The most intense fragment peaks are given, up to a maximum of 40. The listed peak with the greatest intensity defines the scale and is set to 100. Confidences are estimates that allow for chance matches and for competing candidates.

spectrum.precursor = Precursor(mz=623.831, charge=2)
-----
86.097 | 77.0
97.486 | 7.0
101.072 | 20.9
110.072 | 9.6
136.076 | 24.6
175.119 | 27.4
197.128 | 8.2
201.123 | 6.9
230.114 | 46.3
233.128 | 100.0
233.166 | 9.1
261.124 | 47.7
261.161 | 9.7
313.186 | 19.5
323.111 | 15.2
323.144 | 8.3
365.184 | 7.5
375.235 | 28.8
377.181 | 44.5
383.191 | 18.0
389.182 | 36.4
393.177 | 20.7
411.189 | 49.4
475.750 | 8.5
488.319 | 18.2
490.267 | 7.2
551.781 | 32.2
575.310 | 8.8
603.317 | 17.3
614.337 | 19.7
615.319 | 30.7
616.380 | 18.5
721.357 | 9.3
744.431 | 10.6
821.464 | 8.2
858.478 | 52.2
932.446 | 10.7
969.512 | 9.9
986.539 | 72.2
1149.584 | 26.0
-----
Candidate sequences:
1) PYQNQQLSIR 99%
PTMs: none
Calculated monoisotopic mass: 1245.6466 Da
Taxon: Homo sapiens
Stretches of unproven order: P1-Y2, S8-I9
Assigned peaks: [(86.10, "imm(L/I)"), (101.07, "imm(Q)"), (136.08, "imm(Y)"), (175.12, "y1"), (201.12, "internal LS"), (233.13, "a2"), (261.12, "b2"), (375.24, "y3"), (389.18, "b3"), (488.32, "y4"), (615.32, "precursor-NH3++"), (616.38, "y5"), (744.43, "y6"), (858.48, "y7"), (969.51, "y8-NH3"), (986.54, "y8")]

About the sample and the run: This one is from Homo sapiens. Sample details: strain: U2OS; extract: His10-SUMO-2 conjugate purification (denaturing). Proteolysis was carried out with trypsin. For these spectra the fragmentation method was HCD.